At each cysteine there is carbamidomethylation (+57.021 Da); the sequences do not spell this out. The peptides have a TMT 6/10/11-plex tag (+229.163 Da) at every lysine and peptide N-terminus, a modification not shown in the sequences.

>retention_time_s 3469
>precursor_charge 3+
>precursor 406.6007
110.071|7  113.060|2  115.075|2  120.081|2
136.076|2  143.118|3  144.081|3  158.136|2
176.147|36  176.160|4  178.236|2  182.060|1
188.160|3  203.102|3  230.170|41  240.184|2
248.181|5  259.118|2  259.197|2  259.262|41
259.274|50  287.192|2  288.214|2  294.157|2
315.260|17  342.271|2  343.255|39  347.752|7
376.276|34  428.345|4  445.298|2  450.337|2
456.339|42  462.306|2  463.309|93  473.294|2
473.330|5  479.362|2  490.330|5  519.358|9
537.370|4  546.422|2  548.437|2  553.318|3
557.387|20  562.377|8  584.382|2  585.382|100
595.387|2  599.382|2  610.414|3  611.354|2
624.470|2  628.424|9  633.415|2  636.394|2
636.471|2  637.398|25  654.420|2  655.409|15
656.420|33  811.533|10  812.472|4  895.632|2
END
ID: ILEAVSK (confident)
Modifications: only the fixed ones; Elemental formula: C50[13C]8H102N10[15N]2O15; Intensity explained: 60%; Backbone bonds with an ion: 6 of 6
Fragment ions:
585.38 → b3
463.31 → y2
456.34 → b2
230.17 → tag ion
343.26 → b1
376.28 → y1
656.42 → b4
557.39 → a3
315.26 → a1
628.42 → a4
562.38 → y3
428.35 → a2
445.30 → y2-H2O
633.42 → y4

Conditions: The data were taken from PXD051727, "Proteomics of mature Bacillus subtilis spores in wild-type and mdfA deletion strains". Source organism: Bacillus subtilis PY79. Sample details: strain: PY79; material: mature spores; extract: high pH reversed-phase peptide fraction; fraction: 5. The protease used was trypsin. Instrument = Orbitrap Fusion.